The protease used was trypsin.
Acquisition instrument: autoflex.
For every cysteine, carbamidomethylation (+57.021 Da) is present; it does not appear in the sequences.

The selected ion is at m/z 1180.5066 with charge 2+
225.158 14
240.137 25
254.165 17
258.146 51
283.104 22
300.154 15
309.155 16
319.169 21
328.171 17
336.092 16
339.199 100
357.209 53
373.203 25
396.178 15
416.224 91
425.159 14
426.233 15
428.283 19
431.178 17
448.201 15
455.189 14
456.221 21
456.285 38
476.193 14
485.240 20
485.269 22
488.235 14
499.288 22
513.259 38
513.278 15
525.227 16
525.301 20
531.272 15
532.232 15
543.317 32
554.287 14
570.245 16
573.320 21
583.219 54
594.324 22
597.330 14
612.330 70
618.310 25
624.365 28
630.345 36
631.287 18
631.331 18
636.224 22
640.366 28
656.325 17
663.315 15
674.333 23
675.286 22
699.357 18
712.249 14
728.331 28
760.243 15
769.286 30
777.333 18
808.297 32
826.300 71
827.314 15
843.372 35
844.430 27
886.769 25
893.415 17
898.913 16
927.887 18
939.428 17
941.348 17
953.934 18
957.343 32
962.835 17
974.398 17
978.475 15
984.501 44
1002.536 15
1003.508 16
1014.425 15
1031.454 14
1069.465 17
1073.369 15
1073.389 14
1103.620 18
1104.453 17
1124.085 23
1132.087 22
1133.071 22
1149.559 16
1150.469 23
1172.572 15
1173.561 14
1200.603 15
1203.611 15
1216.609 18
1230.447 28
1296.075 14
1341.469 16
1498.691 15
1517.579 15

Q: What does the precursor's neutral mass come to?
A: It comes to 2358.999 Da, via (m/z − 1.00728) × 2.

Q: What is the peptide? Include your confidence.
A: AVSVVSSVDSAQASDMGGES(+79.97)PGSR
How sure: 98%
Could also be: none found

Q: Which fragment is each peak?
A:
mz,ion
319.169,y3
416.224,y4
583.219,y5
769.286,y7
826.300,y8
957.343,y9
1230.447,y12
258.146,b3
357.209,b4
456.285,b5
543.317,b6
630.345,b7
844.430,b9
485.240,y5-H3PO4
728.331,y8-H3PO4
808.297,y8-H2O
974.398,y10-H3PO4
1341.469,y13-NH3
240.137,b3-H2O
339.199,b4-H2O
525.301,b6-H2O
612.330,b7-H2O
984.501,b11-H2O
428.283,a5